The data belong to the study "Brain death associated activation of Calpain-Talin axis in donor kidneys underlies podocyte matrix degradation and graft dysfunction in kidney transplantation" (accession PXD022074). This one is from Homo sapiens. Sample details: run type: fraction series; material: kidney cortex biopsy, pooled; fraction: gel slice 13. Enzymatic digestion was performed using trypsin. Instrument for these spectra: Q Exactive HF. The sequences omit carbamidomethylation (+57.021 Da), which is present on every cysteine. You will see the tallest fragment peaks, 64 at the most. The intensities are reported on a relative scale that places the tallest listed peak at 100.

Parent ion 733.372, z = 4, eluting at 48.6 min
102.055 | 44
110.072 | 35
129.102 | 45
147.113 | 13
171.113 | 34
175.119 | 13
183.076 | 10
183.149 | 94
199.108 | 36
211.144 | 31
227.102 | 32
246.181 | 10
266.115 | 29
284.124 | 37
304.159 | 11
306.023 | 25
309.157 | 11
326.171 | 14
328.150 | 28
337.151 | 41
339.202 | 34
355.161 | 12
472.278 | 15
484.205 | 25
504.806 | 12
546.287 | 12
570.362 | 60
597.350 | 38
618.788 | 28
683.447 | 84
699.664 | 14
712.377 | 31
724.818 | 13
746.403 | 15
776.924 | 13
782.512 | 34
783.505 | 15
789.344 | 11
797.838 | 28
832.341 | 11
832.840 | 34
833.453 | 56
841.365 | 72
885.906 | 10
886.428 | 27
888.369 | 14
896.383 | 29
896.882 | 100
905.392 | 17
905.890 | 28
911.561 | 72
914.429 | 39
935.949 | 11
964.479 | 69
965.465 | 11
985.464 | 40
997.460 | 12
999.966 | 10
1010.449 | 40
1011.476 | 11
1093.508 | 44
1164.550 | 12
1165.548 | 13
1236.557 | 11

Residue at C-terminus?
Lysine, symbol K.

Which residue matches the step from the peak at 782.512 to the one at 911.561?
The distance between the peaks is 129.049, which fits the residue mass of glutamate (E), 129.043.

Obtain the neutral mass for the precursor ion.
Neutral mass = 4 × (m/z − 1.00728) = 2929.459 Da.

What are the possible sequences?
* KTVAGIIVEPIQSEGGDNHASDDFFRK (99%)

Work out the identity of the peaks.
896.882 = y16-NH3++, 183.149 = int(PI-CO), 683.447 = b7, 911.561 = b9, 841.365 = y15++, 964.479 = b19-H2O++, 570.362 = b6, 129.102 = y1-H2O, 102.055 = Imm-E, 1010.449 = y18++, 985.464 = y8, 914.429 = y7, 597.350 = y4, 199.108 = int(EP-CO), 110.072 = Imm-H, 339.202 = int(PIQ), 782.512 = b8, 832.840 = y15-NH3++, 171.113 = int(VA), 227.102 = int(EP), 712.377 = y5, 211.144 = int(PI), 896.383 = y16-H2O++, 905.890 = y16++ isotope, 797.838 = y14++, 618.788 = y10++, 905.392 = y16++, 326.171 = int(VEP), 147.113 = y1, 724.818 = y13-NH3++, 504.806 = b10++, 789.344 = y14-NH3++, 1236.557 = y10

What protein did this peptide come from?
4-aminobutyrate aminotransferase, mitochondrial (ABAT, P80404), residues 285 to 311.